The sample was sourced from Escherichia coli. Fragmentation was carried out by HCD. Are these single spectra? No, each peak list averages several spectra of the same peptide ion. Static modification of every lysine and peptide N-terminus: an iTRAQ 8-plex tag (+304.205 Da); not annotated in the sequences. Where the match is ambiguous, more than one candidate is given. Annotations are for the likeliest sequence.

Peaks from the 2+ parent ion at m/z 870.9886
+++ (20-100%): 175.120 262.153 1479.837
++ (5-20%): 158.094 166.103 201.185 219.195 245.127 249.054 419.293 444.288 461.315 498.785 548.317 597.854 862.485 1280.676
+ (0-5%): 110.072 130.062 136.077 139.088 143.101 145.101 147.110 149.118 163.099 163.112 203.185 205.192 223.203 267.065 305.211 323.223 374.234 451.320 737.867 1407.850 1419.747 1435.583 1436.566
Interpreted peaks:
- y1+ +R, 175.120
- y2+ +S, 262.153
- y11+, 1280.676
- b1+ +R, 461.315
- b6++, 548.317
- b7++ +V, 597.854
- b10+ +VAD, 1479.837
- y1-NH3+, 158.094
- y2-NH3+, 245.127
- prec-NH3++, 862.485
- immonium Y, 136.077
- whole tag, 305.211
Ranked matches: {"RPFYQVVVADSR": 0.90}
Theoretical neutral mass: 1739.9626 Da; Cleavages seen: 5 of 11; Protein match: Small ribosomal subunit protein bS16 (rpsP, P0A7T3); Taxon: Escherichia coli